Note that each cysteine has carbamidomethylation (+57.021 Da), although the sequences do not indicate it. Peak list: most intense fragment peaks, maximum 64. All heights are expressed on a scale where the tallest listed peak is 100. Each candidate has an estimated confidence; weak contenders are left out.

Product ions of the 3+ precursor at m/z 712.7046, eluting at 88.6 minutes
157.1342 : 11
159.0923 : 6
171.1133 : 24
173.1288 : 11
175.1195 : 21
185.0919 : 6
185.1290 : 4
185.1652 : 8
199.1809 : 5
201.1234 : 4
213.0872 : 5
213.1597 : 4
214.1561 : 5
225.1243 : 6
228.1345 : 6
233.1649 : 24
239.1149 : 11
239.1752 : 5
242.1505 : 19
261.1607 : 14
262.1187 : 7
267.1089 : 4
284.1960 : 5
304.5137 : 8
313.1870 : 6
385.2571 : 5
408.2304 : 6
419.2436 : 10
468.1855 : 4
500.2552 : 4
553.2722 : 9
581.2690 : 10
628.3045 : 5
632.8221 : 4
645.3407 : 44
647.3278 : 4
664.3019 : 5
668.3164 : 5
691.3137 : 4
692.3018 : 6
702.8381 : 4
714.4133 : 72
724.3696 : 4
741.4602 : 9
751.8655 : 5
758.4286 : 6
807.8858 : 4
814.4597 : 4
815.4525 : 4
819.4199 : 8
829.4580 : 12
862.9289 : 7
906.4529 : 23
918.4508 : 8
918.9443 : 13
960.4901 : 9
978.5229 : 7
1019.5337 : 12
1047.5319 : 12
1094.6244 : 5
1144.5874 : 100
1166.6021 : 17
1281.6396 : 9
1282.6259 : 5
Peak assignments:
y(1): 175.12
y(3): 419.24
y(5): 645.34
y(6): 758.43
y(7): 829.46
y(8): 960.49
y(9): 1047.53
y(10): 1144.59
y(11): 1281.64
y(15)^2: 862.93
b(2): 171.11
b(3): 284.20
y(5)-17: 628.30
y(11)-17^2: 632.82
y(16)-17^2: 918.45
int AIQ: 313.19
int NDTH: 468.19
int PSMAI: 500.26
y(16)-17^2+i: 918.94
Peptide call: VAIQLNDTHPSMAIPELMR
Conf.: secure, 99%
Runners-up: none
Mods: none | Chemical formula: C92H154N26O28S2 | Monoisotopic mass: 2135.0867 Da | Share of listed intensity explained: 43% | Bonds covered: 12 of 18 | Neutral mass: 2135.092 Da

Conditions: Descriptive proteome of circulating hemocytes from the Lake Baikal endemic amphipod Eulimnogammarus verrucosus, to catalogue hemocyte proteins including immune-related ones. Two protein extracts were prepared, one with and one without SDS to improve membrane protein recovery, each measured in three technical replicates. Cleavage enzyme: trypsin. Acquired on Q Exactive.